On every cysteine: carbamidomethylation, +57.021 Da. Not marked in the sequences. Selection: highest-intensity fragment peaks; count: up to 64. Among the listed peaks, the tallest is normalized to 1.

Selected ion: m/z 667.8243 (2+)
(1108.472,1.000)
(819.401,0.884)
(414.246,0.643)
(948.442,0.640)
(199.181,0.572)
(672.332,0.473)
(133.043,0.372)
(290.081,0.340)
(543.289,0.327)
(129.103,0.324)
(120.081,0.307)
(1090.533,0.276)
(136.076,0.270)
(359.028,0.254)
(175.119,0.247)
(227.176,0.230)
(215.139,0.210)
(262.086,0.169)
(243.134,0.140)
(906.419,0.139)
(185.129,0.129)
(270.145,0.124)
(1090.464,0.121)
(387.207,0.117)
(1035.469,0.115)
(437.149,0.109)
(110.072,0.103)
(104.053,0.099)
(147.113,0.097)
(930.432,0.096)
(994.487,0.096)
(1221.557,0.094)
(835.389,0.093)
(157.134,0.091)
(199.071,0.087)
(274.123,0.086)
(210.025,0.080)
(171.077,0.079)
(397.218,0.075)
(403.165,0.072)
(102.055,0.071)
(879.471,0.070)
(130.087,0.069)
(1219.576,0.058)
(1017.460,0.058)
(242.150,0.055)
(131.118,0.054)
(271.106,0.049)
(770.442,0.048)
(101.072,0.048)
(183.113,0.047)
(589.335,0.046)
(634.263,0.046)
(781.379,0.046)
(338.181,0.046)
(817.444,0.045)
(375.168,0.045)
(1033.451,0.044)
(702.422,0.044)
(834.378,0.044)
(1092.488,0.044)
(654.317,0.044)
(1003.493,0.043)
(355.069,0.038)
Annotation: y9 1108.472, y7 819.401, y4 414.246, y8 948.442, a2 199.181, y6 672.332, imm C(cam) 133.043, internal CE 290.081, y5 543.289, imm F 120.081, y1 175.119, b2 227.176, internal CE-CO 262.086, y9-H2O 1090.464, b3 387.207, internal CEF 437.149, y8-H2O 930.432, y10 1221.557, internal LC 274.123, y4-NH3 397.218, internal LCE 403.165, imm E 102.055, y6-H2O 654.317
Matches:
#1 ILCEFEEPAAR (near certain, 99%)
PTMs: only the fixed ones | Intensity explained: 65% | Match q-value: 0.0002 | Protein's organism: Trypanosoma brucei | Residues the ladder does not order: P8-A10

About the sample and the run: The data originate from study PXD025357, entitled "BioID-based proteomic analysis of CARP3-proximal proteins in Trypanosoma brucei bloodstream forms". The sample under study is from Trypanosoma brucei. Conditions of this sample: material: cells; time: bloodstream form. Digestion enzyme: trypsin. Acquisition instrument: Q Exactive. Where isotope peaks gave a fragment's charge, it was converted to its singly charged m/z.